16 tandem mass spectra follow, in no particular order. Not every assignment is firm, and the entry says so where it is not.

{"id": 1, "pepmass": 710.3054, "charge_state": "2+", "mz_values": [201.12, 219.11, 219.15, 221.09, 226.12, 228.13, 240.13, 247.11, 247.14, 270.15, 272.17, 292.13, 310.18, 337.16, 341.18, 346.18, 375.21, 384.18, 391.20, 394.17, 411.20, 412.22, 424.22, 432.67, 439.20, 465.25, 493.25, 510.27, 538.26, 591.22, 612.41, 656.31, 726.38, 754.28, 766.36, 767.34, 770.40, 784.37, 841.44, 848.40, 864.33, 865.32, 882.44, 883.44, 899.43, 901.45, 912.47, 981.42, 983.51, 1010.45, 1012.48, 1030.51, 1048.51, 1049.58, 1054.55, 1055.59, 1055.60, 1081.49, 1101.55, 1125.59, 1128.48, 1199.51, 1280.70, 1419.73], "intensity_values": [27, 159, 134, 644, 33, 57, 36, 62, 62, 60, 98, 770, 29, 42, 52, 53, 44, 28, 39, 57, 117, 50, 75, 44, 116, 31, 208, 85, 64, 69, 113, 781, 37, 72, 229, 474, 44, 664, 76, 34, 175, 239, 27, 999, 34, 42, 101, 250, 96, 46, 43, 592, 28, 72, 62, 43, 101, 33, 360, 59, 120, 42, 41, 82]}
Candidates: {"GYAFVQYS[Phospho]NER[Label:13C(6)]": "high, 99%"}
Organism: Homo sapiens; Observed mass: 1418.596 Da
Fragment assignments:
ion	m/z
y2 +ER[Label:13C(6)]	310.18
y3 +N	424.22
y4 +S[Phospho]	591.22
y5 +Y	754.28
y7 +VQ	981.42
y8 +F	1128.48
y9 +A	1199.51
b2 +GY	221.09
b3 +A	292.13
b4 +F	439.20
b5 +V	538.26
y4-98	493.25
y5-98	656.31
y6-98	784.37
y6-18	864.33
y6-17	865.32
y6-18(2+)	432.67
y7-98	883.44
y8-98	1030.51
y9-98	1101.55
a4	411.20
a5	510.27
int(AF)	219.11
int(FV-28)	219.15
int(VQ)	228.13
int(FV)	247.14
int(FVQ)	375.21
int(VQY)	391.20

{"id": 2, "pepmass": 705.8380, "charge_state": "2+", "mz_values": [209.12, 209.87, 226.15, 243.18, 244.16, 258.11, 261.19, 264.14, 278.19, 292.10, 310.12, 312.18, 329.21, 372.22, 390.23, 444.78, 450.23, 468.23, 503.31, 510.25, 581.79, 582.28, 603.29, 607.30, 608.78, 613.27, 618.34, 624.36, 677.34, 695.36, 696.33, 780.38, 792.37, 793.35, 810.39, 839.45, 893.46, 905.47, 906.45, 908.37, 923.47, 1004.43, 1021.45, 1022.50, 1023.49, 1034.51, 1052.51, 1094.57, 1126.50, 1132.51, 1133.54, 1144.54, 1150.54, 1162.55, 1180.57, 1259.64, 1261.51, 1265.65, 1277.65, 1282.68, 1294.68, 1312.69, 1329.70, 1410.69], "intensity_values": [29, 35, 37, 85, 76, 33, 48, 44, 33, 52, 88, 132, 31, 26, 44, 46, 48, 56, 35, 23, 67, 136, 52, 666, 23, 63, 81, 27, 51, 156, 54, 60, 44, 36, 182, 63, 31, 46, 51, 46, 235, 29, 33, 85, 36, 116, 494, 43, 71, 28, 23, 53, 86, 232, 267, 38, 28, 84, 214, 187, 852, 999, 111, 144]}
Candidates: {"K[Label:2H(4)]QELDLNSS[Phospho]MR[Label:13C(6)]": "medium, 70%", "K[Label:2H(4)]QELDLNS[Phospho]SMR[Label:13C(6)]": "very low, 30%"}
The peaks do not settle the modification site.
Organism: Homo sapiens; Observed mass: 1409.661 Da
Fragment assignments under the best match:
ion	m/z
y2 +MR[Label:13C(6)]	312.18
y7	908.37
y8 +L	1021.45
b2 +K[Label:2H(4)]Q	261.19
b3 +E	390.23
b4 +L	503.31
b5 +D	618.34
y5-98	582.28
y6-98	695.36
y7-98	810.39
y8-98	923.47
y8-17	1004.43
y9-98	1052.51
y10-98	1180.57
b2-18	243.18
b2-17	244.16
b3-18	372.22
prec	1410.69

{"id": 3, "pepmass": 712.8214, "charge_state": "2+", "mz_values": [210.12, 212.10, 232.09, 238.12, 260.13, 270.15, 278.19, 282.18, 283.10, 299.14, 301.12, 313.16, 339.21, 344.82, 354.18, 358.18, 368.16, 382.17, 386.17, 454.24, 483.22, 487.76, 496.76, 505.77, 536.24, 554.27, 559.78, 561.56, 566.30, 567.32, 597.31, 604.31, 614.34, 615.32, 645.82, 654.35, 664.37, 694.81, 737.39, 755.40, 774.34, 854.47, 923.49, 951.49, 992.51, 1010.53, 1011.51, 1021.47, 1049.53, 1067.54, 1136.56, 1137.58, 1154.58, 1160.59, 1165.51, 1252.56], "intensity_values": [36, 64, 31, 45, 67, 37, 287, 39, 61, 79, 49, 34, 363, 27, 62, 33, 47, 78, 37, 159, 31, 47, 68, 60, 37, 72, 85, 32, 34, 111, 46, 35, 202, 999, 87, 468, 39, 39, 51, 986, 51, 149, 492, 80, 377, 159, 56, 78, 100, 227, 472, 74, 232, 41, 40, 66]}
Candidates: {"TASGSS[Phospho]VTSLDGTR[Label:13C(6)]": "high, 99%"}
Organism: Homo sapiens; Observed mass: 1423.628 Da
Fragment assignments:
ion	m/z
y2 +TR[Label:13C(6)]	282.18
y3 +G	339.21
y4 +D	454.24
y5 +L	567.32
y6 +S	654.35
y7 +T	755.40
y8 +V	854.47
y9 +S[Phospho]	1021.47
y11 +GS	1165.51
y12 +S	1252.56
b3 +TAS	260.13
y7-18	737.39
y9-98	923.49
y10-98	1010.53
y10-98(2+)	505.77
y11-98	1067.54
y12-98	1154.58
b4-18	299.14
b5-18	386.17
int(SGS)	232.09
y10-98 iso1	1011.51

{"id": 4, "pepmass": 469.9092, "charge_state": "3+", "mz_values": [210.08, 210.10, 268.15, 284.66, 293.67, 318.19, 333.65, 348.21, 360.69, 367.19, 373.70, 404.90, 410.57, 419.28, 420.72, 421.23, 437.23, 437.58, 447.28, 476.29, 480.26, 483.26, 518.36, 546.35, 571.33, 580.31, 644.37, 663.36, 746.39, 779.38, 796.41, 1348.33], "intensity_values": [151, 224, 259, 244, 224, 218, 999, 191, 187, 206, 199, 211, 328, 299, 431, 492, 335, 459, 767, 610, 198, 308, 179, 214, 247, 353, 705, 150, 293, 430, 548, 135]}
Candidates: {"R[Label:13C(6)]ANVVTT[Phospho]PSTNR[Label:13C(6)]": "medium, 70%", "R[Label:13C(6)]ANVVT[Phospho]TPSTNR[Label:13C(6)]": "very low, 20%"}
The peaks do not settle the modification site.
Organism: Homo sapiens; Observed mass: 1406.706 Da
Fragment assignments under the best match:
ion	m/z
y4	483.26
y5 +P	580.31
b3 +R[Label:13C(6)]AN	348.21
b4 +V	447.28
b5 +V	546.35
y6-98	663.36
a4	419.28
a5	518.36

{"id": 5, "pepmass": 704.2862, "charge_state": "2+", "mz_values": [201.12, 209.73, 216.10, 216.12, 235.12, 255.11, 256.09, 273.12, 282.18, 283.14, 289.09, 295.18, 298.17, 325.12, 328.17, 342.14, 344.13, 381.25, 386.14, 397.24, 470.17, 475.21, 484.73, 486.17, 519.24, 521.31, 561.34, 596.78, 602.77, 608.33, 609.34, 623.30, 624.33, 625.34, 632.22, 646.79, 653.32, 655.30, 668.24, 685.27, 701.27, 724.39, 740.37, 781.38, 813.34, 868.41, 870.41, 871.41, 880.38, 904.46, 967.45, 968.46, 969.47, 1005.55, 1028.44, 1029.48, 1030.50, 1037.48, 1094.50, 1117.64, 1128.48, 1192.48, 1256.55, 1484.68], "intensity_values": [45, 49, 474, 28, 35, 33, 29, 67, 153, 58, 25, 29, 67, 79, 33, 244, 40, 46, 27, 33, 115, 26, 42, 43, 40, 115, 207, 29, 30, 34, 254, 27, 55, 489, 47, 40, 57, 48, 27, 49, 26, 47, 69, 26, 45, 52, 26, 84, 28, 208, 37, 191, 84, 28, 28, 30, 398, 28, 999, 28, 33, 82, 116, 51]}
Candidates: {"SQGS[Phospho]PMDPM[Oxidation]VMK[Label:2H(4)]": "medium, 75%", "SQGS[Phospho]PMDPMVM[Oxidation]K[Label:2H(4)]": "very low, 20%", "SQGS[Phospho]PM[Oxidation]DPMVMK[Label:2H(4)]": "very low, 5%"}
The peaks do not settle the modification site.
Organism: Homo sapiens; Observed mass: 1406.558 Da
Fragment assignments under the best match:
ion	m/z
y2 +MK[Label:2H(4)]	282.18
y3 +V	381.25
y5 +PM[Oxidation]	625.34
y6 +D	740.37
y7 +M	871.41
y8 +P	968.46
y8(2+)	484.73
y10 +GS[Phospho]	1192.48
b2 +SQ	216.10
b3 +G	273.12
y5-64	561.34
y8-64	904.46
y9-98	1037.48
y9-98(2+)	519.24
y10-98	1094.50
y10-64	1128.48
y11-64	1256.55
b3-18	255.11
b3-17	256.09
b4-98	342.14
b7-98	685.27
prec-98(2+)	655.30
int(PMD)	344.13
int(PM[Oxidation]VM)	475.21
y8 iso1	969.47

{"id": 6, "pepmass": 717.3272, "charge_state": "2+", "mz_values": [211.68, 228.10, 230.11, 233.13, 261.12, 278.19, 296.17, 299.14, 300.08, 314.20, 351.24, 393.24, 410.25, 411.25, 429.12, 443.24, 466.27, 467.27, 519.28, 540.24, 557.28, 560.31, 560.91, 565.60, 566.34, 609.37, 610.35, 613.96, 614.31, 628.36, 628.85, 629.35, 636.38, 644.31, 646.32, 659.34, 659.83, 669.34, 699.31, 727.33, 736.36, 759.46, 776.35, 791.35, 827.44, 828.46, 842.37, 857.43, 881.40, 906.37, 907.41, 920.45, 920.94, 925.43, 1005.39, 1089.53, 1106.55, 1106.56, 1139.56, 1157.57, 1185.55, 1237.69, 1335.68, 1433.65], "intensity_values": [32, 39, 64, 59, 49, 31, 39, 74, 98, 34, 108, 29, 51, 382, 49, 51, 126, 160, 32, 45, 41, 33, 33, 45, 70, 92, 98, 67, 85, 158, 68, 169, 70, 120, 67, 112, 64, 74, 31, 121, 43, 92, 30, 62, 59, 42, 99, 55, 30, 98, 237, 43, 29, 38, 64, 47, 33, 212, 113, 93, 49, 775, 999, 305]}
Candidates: {"TQS[Phospho]VR[Label:13C(6)]S[Phospho]PTPYK[Label:2H(4)]": "fairly high, 85%", "TQS[Phospho]VR[Label:13C(6)]SPT[Phospho]PYK[Label:2H(4)]": "very low, 5%", "T[Phospho]QSVR[Label:13C(6)]S[Phospho]PTPYK[Label:2H(4)]": "very low, 5%"}
The peaks do not settle the modification site.
Organism: Homo sapiens; Observed mass: 1432.640 Da
Fragment assignments under the best match:
ion	m/z
y2 +YK[Label:2H(4)]	314.20
y3 +P	411.25
y6 +S[Phospho]PT	776.35
y8(2+) +VR[Label:13C(6)]	519.28
b2 +TQ	230.11
y3-18	393.24
y7-18	920.45
y9-98	1106.56
b3-98	299.14
b6-98	727.33
b8-98	925.43
b8-18	1005.39
b10-98	1185.55
prec	1433.65

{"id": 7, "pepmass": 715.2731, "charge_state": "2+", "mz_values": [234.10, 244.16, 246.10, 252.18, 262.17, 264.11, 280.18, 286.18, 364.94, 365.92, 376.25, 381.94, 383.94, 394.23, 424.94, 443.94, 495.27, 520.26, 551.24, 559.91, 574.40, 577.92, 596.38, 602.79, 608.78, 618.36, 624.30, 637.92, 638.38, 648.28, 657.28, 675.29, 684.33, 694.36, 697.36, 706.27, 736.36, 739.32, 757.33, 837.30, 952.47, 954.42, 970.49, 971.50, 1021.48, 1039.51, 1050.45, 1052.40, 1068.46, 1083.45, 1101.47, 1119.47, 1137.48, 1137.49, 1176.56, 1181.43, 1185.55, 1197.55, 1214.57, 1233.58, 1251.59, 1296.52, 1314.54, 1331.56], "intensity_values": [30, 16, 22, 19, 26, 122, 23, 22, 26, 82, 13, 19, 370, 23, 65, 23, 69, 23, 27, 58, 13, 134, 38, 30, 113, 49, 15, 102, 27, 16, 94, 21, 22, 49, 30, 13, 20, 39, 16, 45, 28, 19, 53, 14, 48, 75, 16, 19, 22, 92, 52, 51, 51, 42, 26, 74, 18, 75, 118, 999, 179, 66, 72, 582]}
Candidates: {"GHS[Phospho]ER[Label:13C(6)]S[Phospho]DTNEK[Label:2H(4)]": "fairly high, 85%"}
Organism: Homo sapiens; Observed mass: 1428.532 Da
Fragment assignments:
ion	m/z
y2 +EK[Label:2H(4)]	280.18
y3 +N	394.23
y4 +T	495.27
y8	1068.46
y2-18	262.17
y8-98	970.49
y8-18	1050.45
y9-98	1137.48
b3-98	264.11
b7-98	837.30
b9-98	1052.40
b10-98	1181.43
prec-18(2+)	706.27
y8-98 iso1	971.50

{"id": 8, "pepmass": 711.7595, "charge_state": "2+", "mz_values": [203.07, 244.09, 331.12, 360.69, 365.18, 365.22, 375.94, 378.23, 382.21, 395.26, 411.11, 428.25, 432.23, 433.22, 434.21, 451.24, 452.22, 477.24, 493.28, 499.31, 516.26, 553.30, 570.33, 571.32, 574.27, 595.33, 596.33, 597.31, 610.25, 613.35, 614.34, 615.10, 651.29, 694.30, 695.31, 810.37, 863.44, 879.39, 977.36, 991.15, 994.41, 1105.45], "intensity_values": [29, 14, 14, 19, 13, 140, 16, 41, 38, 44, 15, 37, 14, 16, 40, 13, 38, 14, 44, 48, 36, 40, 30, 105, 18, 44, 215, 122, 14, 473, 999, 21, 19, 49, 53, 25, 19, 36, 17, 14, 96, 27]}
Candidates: {"SDQDS[Phospho]DSDQPSR[Label:13C(6)]": "fairly high, 90%"}
Organism: Homo sapiens; Observed mass: 1421.504 Da
Fragment assignments:
ion	m/z
y3 +PSR[Label:13C(6)]	365.22
y4 +Q	493.28
y7 +DSD	810.37
y8 +S[Phospho]	977.36
b2 +SD	203.07
b3 +Q	331.12
y8-98	879.39
y9-98	994.41

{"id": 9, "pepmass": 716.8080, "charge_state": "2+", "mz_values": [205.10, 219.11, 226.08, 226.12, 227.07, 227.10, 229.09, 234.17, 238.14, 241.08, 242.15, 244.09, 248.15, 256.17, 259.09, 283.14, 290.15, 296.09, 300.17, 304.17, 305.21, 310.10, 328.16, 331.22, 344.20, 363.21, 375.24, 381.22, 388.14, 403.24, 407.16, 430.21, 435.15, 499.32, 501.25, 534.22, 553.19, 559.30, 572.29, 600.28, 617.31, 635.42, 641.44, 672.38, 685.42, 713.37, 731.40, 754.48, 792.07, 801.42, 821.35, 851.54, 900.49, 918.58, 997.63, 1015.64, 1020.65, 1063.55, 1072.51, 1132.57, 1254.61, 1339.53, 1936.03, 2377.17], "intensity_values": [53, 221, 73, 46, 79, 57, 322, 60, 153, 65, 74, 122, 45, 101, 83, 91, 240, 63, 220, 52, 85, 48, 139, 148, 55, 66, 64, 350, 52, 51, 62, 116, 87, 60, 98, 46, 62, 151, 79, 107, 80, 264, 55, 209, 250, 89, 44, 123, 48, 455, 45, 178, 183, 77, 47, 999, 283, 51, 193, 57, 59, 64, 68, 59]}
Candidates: {"SDS[Phospho]YVELSQYR[Label:13C(6)]": "low, 50%", "S[Phospho]DSYVELSQYR[Label:13C(6)]": "low, 50%"}
The peaks do not settle the modification site.
Organism: Homo sapiens; Observed mass: 1431.601 Da
Fragment assignments under the best match:
ion	m/z
y2 +YR[Label:13C(6)]	344.20
y4 +SQ	559.30
y5 +L	672.38
y6 +E	801.42
y7 +V	900.49
y8 +Y	1063.55
y9-98	1132.57
b4-98	435.15
b5-98	534.22

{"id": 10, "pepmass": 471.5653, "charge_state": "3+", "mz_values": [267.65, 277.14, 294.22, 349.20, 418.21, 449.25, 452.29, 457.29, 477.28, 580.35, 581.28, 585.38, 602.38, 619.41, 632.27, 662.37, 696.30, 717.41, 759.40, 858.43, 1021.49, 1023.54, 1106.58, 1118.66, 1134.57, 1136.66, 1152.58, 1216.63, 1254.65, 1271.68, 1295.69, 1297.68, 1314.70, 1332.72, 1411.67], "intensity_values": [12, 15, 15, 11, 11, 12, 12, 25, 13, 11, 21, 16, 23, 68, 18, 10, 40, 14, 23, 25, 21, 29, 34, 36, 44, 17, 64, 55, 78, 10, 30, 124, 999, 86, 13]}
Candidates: {"R[Label:13C(6)]EGS[Phospho]YDR[Label:13C(6)]YLR[Label:13C(6)]": "high, 99%"}
Organism: Homo sapiens; Observed mass: 1411.674 Da
Fragment assignments:
ion	m/z
y2 +LR[Label:13C(6)]	294.22
y3 +Y	457.29
y4 +R[Label:13C(6)]	619.41
y6(2+) +YD	449.25
b3 +R[Label:13C(6)]EG	349.20
y4-17	602.38
y5-17	717.41
y8-98	1023.54
y9-98	1152.58
b4-98	418.21
b5-98	581.28
b6-98	696.30
b7-98	858.43
b8-98	1021.49
b9-98	1134.57

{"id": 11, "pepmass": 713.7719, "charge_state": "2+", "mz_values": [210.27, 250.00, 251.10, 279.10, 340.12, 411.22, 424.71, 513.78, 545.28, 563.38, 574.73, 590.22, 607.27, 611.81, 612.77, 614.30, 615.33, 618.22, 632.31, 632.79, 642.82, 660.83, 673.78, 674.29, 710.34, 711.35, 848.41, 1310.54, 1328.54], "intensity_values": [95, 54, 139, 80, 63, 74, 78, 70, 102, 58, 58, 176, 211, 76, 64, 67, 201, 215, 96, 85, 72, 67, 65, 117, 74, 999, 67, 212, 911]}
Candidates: {"DYSDHPS[Phospho]GGSYR[Label:13C(6)]": "fairly high, 95%"}
Observed mass: 1425.529 Da
Fragment assignments:
ion	m/z
y5	545.28
y10(2+)	574.73
b2 +DY	279.10
b5 +SDH	618.22
y6-98	614.30
y7-98	711.35
y8-98	848.41
y8-98(2+)	424.71
y11-98(2+)	607.27
a2	251.10
a5	590.22
int(SDH)	340.12

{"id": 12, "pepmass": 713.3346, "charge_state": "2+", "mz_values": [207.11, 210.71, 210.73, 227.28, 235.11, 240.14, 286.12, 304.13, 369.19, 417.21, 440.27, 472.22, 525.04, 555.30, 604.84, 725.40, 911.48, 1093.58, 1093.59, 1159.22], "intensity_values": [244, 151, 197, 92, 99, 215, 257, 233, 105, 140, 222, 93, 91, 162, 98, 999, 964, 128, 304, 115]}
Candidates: {"FSS[Phospho]LWGLDTTSK[Label:2H(4)]": "fairly high, 95%"}
Organism: Homo sapiens; Observed mass: 1424.655 Da
Fragment assignments:
ion	m/z
y4	440.27
y5 +D	555.30
y7 +GL	725.40
y8 +W	911.48
b2 +FS	235.11
y10-98	1093.58
b3-98	304.13
b4-98	417.21
a2	207.11
int(WGLD)	472.22

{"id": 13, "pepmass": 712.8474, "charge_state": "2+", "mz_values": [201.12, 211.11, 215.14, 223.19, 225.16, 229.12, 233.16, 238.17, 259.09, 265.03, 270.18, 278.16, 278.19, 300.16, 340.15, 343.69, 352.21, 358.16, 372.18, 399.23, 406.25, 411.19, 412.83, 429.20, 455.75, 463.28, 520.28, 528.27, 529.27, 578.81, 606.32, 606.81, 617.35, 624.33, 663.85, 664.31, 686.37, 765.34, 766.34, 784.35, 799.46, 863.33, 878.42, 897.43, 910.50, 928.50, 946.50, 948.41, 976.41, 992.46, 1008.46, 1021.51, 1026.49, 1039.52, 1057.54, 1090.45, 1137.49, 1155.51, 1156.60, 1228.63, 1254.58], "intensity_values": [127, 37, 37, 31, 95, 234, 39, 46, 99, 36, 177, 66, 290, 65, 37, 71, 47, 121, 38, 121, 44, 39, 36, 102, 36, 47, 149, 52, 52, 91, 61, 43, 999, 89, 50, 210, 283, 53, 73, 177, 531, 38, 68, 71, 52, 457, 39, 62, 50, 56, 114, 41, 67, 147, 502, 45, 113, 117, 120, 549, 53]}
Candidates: {"VAVEELS[Phospho]PGGQPR[Label:13C(6)]": "high, 99%"}
Organism: Homo sapiens; Observed mass: 1423.680 Da
Fragment assignments:
ion	m/z
y2 +PR[Label:13C(6)]	278.19
y3 +Q	406.25
y4 +G	463.28
y6 +PG	617.35
y7 +S[Phospho]	784.35
y8 +L	897.43
y9 +E	1026.49
y10 +E	1155.51
y11 +V	1254.58
b3 +VAV	270.18
b4 +E	399.23
b5 +E	528.27
y7-98	686.37
y7-18	766.34
y7-98(2+)	343.69
y8-98	799.46
y9-98	928.50
y9-18	1008.46
y10-98	1057.54
y10-18	1137.49
y10-98(2+)	529.27
y11-98	1156.60
y11-98(2+)	578.81
prec-98(2+)	663.85
int(VE-28)	201.12
int(VE-18)	211.11
int(VE)	229.12
int(EE)	259.09
int(AVE)	300.16
int(VEE-18)	340.15
int(VEE)	358.16
int(EEL)	372.18
int(AVEE)	429.20

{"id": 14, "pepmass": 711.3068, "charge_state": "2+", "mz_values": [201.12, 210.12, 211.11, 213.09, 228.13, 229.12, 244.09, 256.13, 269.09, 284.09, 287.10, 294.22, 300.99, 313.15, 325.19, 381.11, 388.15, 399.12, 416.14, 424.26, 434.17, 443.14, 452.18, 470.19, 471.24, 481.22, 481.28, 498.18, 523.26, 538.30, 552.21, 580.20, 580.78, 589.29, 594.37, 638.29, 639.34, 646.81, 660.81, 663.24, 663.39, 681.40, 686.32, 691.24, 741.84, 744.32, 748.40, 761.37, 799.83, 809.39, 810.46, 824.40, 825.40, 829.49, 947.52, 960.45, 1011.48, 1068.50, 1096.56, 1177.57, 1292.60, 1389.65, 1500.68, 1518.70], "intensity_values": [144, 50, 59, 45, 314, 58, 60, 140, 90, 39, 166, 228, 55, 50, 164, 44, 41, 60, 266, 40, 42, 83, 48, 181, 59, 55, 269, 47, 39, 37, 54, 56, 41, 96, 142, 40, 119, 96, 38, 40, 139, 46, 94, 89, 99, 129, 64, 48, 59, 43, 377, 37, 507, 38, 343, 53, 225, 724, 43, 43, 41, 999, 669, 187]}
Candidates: {"S[Phospho]SVGWDATEDLR[Label:13C(6)]": "medium, 70%", "SS[Phospho]VGWDATEDLR[Label:13C(6)]": "very low, 25%"}
The peaks do not settle the modification site.
Organism: Homo sapiens; Observed mass: 1420.599 Da
Fragment assignments under the best match:
ion	m/z
y2 +LR[Label:13C(6)]	294.22
y4 +ED	538.30
y5 +T	639.34
y7 +DA	825.40
y8 +W	1011.48
y9 +G	1068.50
b3-98	256.13
b4-98	313.15

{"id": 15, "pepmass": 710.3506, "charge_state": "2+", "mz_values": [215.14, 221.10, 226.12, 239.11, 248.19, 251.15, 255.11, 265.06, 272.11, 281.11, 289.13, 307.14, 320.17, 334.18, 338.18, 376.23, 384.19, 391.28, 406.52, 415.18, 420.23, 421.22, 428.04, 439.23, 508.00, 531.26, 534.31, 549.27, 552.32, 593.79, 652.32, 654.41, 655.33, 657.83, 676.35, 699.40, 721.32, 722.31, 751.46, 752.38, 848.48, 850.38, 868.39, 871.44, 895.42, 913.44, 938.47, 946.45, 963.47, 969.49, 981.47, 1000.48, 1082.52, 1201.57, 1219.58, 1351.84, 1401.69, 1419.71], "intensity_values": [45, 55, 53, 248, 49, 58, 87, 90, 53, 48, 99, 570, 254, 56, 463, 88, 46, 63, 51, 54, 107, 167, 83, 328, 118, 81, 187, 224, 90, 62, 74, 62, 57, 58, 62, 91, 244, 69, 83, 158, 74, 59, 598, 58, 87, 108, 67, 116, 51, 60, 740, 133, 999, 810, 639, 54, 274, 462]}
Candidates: {"SQERETEATRGR": "very low, 15%", "EER[Label:13C(6)]YHFLEER[Label:13C(6)]": "very low, 10%"}
More than one peptide fits the precursor and some of the fragments.
Observed mass: 1418.687 Da
Fragment assignments under the best match:
ion	m/z
y10-18(2+)	593.79
y11-18(2+)	657.83
prec	1419.71

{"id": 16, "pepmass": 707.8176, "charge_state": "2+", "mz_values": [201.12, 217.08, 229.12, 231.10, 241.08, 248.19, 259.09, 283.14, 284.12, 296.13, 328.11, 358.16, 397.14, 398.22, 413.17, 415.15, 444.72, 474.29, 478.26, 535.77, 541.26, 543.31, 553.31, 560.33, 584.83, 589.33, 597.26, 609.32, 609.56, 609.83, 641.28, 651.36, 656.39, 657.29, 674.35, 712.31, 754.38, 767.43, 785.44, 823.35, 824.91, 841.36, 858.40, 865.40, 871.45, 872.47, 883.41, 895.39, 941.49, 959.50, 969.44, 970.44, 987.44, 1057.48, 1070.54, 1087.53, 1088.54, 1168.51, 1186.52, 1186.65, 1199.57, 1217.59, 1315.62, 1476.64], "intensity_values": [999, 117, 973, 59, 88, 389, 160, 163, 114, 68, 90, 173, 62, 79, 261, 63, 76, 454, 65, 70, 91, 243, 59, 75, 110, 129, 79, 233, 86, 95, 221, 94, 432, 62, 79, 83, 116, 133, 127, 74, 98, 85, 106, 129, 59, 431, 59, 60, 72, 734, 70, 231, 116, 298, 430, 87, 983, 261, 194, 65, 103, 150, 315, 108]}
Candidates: {"VEESSEIS[Phospho]PEPK[Label:2H(4)]": "high, 99%"}
Organism: Homo sapiens; Observed mass: 1413.621 Da
Fragment assignments:
ion	m/z
y2 +PK[Label:2H(4)]	248.19
y4 +PE	474.29
y5 +S[Phospho]	641.28
y6 +I	754.38
y7 +E	883.41
y8 +S	970.44
y9 +S	1057.48
y10 +E	1186.52
b2 +VE	229.12
b3 +E	358.16
y5-98	543.31
y6-98	656.39
y7-98	785.44
y7-18	865.40
y8-98	872.47
y9-98	959.50
y10-98	1088.54
y10-18	1168.51
y11-98	1217.59
a2	201.12
int(ES)	217.08
int(EE-28)	231.10
int(EE-18)	241.08
int(EE)	259.09

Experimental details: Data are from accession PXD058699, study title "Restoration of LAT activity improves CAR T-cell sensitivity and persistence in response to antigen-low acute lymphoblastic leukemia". The biological material was derived from Homo sapiens. SDS/TCEP lysis, SP3 digestion with Lys-C/trypsin, TiO2 then Fe-NTA phosphopeptide enrichment, high-pH C18 fractionation into 12 concatenated fractions; SILAC (light/medium/heavy) analysed on Q Exactive HF-X. Protease used: trypsin. Which instrument? Q Exactive HF-X. Processing: isotope clusters collapsed and converted to charge 1; other peaks left as measured.